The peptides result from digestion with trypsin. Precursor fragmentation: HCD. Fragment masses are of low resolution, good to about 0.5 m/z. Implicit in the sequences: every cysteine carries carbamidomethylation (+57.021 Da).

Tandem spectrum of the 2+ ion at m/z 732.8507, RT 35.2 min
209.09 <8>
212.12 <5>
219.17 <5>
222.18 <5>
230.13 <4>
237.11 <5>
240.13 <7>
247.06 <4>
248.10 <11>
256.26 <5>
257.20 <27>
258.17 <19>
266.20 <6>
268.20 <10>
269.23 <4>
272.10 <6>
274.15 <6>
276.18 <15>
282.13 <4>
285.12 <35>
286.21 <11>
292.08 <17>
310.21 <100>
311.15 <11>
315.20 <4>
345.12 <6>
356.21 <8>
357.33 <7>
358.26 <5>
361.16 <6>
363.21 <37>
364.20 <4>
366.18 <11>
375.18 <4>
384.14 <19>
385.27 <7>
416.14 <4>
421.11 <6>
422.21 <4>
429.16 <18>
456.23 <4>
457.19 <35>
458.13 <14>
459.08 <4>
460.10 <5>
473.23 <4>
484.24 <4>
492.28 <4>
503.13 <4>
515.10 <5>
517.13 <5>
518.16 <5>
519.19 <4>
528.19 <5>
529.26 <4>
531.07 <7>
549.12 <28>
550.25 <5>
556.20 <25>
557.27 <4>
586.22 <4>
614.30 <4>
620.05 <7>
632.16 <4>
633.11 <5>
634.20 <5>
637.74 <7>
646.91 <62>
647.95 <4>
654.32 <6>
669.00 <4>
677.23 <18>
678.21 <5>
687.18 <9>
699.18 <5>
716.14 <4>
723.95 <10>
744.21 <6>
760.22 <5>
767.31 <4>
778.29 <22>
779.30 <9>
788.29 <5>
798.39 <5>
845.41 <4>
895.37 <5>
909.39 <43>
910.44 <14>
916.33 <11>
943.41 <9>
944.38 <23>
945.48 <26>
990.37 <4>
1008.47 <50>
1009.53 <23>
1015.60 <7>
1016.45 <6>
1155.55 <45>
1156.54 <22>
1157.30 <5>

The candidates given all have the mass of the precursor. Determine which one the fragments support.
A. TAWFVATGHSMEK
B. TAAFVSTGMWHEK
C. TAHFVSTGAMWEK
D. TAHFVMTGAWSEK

Option D. How many b and y ions match? 4 for A, 3 for B, 10 for C and 18 for D.

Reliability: very high, 99%
Peaks accounted for:
276.18 → y2
282.13 → a3
292.08 → b3-H2O
310.21 → b3
345.12 → y3-H2O
363.21 → y3
364.20 → y3 isotope
429.16 → a4
457.19 → b4
458.13 → b4 isotope
528.19 → a5
549.12 → y4
550.25 → y4 isotope
556.20 → b5
557.27 → b5 isotope
646.91 → y11++
677.23 → y6
678.21 → y6 isotope
687.18 → b6
723.95 → precursor-H2O++
778.29 → y7
779.30 → y7 isotope
788.29 → b7
845.41 → b8
909.39 → y8
910.44 → y8 isotope
916.33 → b9
990.37 → y9-H2O
1008.47 → y9
1009.53 → y9 isotope
1155.55 → y10
1156.54 → y10 isotope